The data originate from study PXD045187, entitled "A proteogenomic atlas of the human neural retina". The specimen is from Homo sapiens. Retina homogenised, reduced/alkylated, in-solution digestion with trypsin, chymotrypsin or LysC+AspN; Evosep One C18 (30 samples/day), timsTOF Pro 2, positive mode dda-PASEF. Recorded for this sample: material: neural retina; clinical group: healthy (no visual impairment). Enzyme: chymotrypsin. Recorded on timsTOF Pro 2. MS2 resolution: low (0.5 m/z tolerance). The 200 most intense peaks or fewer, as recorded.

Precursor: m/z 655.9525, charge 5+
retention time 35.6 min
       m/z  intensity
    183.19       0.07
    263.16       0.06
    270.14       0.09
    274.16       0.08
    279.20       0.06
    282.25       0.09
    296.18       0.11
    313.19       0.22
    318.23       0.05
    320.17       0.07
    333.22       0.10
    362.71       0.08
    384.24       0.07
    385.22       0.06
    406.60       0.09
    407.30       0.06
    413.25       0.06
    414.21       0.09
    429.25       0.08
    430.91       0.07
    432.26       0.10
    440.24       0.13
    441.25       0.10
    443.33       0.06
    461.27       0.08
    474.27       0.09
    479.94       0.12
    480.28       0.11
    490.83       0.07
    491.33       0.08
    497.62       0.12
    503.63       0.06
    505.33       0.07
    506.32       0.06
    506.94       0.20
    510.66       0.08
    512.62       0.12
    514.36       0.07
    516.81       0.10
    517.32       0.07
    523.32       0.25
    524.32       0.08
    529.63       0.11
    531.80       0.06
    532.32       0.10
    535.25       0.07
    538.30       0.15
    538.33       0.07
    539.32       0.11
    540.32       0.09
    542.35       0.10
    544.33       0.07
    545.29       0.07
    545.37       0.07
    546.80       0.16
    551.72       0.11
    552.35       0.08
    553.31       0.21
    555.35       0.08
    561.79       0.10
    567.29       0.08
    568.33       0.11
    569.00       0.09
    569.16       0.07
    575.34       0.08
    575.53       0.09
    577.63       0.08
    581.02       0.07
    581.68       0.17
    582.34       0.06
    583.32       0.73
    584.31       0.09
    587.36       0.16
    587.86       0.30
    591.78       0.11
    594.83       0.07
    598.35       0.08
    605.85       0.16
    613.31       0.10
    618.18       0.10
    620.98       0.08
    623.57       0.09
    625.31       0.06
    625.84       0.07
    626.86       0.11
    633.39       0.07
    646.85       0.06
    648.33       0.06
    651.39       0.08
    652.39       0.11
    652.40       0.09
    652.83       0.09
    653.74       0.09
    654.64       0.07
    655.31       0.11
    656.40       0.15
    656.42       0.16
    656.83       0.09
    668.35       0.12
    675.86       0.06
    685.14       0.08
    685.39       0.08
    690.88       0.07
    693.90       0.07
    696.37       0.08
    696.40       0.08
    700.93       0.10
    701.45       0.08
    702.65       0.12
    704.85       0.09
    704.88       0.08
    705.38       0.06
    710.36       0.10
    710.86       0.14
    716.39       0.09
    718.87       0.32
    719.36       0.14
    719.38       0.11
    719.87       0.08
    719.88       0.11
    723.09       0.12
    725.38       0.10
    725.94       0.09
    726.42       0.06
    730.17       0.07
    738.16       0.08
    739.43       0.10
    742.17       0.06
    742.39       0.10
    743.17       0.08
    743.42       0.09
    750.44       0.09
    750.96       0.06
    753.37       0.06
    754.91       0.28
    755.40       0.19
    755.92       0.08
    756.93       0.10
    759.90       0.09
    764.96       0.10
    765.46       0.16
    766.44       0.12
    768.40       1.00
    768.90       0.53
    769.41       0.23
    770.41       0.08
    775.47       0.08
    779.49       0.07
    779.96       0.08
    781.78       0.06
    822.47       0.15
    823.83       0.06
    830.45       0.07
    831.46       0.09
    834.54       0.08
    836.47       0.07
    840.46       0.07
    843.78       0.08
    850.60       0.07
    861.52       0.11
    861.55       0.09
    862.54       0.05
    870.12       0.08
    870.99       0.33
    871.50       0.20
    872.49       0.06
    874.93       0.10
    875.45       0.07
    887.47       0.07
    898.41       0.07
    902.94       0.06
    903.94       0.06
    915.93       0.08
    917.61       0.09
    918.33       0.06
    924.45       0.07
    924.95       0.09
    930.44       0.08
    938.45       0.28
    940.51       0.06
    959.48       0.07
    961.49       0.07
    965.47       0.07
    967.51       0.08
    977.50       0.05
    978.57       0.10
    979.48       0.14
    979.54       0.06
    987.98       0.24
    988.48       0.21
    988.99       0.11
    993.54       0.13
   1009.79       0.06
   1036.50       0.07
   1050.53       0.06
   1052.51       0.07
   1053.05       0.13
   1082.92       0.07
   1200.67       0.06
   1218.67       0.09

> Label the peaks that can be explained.
y2+ +FF	313.19
y4+ +PI	523.32
y14++	764.96
y15++ +D	822.47
y16++ +P	870.99
b5+	583.32
b12++	718.87
b13++ +V	768.40
b16++ +PDG	902.94
b18++ +AV	987.98
y4-H2O+	505.33
y7-NH3+	861.52
b4-NH3+	429.25
y4+ isotope	524.32
b5+ isotope	584.31

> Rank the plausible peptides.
{"KGYPHWPARVDEVPDGAVKPPTNKLPIFF": "99%"}

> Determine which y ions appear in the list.
y2, y4, y14, y15 and y16.

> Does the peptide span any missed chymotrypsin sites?
1 found, after F28.